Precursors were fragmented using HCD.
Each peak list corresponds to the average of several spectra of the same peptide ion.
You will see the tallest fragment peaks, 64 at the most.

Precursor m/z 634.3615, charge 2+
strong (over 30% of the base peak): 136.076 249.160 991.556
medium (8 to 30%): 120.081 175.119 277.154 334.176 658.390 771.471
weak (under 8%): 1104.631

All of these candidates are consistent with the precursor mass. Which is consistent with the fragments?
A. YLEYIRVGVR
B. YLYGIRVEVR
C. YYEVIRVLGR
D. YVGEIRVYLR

B, namely YLYGIRVEVR.

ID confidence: 99%
Ion assignments: y1+ at 175.119, y5+ at 658.390, y6+ at 771.471, y8+ at 991.556, y9+ at 1104.631, b2+ at 277.154, a2+ at 249.160, internal LYG at 334.176, immonium Y at 136.076